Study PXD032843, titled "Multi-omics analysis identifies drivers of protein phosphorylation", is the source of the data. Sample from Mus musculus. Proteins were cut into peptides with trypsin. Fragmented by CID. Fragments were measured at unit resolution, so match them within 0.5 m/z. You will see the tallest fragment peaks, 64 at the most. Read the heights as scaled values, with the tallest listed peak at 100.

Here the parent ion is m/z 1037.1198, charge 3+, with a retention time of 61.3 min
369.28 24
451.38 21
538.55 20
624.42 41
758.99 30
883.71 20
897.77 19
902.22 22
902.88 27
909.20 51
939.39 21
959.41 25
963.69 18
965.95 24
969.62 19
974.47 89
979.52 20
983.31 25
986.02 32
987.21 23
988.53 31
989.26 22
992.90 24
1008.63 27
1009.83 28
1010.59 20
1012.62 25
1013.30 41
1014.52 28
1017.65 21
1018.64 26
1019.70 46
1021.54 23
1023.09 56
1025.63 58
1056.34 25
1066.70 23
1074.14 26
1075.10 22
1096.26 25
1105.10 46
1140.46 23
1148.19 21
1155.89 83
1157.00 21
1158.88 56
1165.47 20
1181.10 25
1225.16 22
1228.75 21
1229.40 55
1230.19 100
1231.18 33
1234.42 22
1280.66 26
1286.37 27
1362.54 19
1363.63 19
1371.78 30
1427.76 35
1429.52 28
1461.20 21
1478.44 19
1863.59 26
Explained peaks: y3+ at 369.28, y9+ at 909.20, y13++ at 624.42, y15++ at 758.99, y20++ at 1023.09, y27+++ at 974.47, b12+ at 1478.44, y10-H2O+ at 988.53, b23-H3PO4++ at 1230.19, b7+ or y18++ at 902.22, b9-H3PO4+ or y21-NH3++ at 1096.26, b25-NH3++ or b25-H2O++ at 1362.54
Assignment: [+42.0106]-M[+15.9949]ES[+79.9663]GTEEYELNGDLRPGSPGSPDALPPR
Assignment confidence: 55%
Alternative assignments: [+42.0106]-M[+15.9949]ESGT[+79.9663]EEYELNGDLRPGSPGSPDALPPR, 30%; other, 15%
Protein match: Ninjurin-1 (Ninj1, O70131) | Location: 1-28 | Organism: Mus musculus